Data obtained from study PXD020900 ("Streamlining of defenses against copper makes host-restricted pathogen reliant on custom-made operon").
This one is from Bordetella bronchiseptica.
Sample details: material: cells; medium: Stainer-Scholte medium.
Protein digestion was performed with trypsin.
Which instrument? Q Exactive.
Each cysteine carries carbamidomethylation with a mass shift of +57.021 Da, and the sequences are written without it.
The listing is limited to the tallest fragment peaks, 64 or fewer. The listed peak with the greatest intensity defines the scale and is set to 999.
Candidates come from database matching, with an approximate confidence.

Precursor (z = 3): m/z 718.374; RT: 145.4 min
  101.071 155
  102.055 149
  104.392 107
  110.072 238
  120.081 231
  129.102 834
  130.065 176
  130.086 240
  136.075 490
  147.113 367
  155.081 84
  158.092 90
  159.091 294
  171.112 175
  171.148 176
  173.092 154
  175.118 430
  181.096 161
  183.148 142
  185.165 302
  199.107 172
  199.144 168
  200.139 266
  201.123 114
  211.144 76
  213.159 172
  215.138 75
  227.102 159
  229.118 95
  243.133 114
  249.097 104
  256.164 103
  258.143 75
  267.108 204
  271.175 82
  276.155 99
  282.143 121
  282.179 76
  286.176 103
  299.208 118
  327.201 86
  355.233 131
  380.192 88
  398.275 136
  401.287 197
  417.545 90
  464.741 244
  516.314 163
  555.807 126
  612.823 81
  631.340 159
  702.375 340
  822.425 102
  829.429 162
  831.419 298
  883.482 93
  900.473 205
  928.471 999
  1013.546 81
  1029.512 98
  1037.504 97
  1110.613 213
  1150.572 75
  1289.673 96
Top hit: AKVVVEGAN(+0.98)GPTTPEADDILR [high]
Formula: C92H153N25O34; Monoisotopic mass: 2152.1012 Da; Cleavages seen: 11 of 20; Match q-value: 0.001; Protein match: Glutamate dehydrogenase (gdhA, A0ABR4RHF3); Organism: Bordetella bronchiseptica; Order not shown by the fragments: A1-K2, V5-T12
Identified fragments:
m/z 175.118: y1+
m/z 401.287: y3+
m/z 516.314: y4+
m/z 631.340: y5+
m/z 702.375: y6+
m/z 831.419: y7+
m/z 928.471: y8+
m/z 464.741: y8++
m/z 1029.512: y9+
m/z 200.139: b2+
m/z 299.208: b3+
m/z 398.275: b4+
m/z 158.092: y1-NH3+
m/z 271.175: y2-NH3+
m/z 282.179: b3-NH3+
m/z 102.055: immonium E